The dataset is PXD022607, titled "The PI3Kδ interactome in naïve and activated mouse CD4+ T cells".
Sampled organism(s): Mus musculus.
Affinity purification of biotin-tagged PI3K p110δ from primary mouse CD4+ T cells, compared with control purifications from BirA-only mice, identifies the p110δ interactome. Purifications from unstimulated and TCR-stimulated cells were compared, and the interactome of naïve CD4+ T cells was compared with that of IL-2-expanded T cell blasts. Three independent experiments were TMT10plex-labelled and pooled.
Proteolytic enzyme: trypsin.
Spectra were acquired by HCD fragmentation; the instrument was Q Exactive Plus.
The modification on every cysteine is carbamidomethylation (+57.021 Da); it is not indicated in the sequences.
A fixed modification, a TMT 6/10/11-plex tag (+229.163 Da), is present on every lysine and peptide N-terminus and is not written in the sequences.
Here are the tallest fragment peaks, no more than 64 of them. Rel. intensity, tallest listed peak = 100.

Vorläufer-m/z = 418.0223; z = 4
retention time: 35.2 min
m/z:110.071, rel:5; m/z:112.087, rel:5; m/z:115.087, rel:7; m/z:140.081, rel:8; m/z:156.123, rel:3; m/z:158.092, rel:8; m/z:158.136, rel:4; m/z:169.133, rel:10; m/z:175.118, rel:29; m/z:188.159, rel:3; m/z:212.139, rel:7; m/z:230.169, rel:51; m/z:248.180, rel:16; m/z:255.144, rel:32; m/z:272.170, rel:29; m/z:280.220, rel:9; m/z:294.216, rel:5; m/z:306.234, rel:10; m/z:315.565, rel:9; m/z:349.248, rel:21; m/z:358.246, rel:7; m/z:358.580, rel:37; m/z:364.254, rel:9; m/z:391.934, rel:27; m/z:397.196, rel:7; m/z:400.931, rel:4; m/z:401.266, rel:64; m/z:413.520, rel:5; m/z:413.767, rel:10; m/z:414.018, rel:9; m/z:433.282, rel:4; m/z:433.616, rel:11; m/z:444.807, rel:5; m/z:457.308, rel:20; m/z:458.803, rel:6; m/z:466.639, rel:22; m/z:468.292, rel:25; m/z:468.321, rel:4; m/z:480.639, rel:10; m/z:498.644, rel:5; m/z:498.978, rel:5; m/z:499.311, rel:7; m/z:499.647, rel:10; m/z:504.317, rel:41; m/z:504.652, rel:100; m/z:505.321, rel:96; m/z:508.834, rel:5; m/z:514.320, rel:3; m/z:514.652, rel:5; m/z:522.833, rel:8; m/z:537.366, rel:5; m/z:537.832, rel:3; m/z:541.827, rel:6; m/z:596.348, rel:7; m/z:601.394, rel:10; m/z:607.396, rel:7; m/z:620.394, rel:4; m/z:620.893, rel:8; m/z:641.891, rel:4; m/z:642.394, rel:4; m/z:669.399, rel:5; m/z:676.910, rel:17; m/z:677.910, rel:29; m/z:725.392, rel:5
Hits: {"KKEQPVPR": "secure, 99%"}
Matched intensity: 40%
Bond coverage: 7 of 7
Measured neutral mass: 1668.060 Da
Identified fragments: 112.09 [imm. R-NH3], 158.09 [y1-NH3], 175.12 [y1], 230.17 [intact tag], 255.14 [y2-NH3], 272.17 [y2], 294.22 [b1 2+], 315.57 [b2 3+], 358.58 [b3 3+], 401.27 [b4 3+], 413.52 [precursor-H2O 4+], 413.77 [precursor-NH3 4+], 414.02 [precursor-NH3 4+ iso1], 433.62 [b5 3+], 466.64 [b6 3+], 468.29 [y4], 537.37 [b3 2+], 541.83 [y7 2+], 596.35 [y5], 601.39 [b4 2+], 725.39 [y6]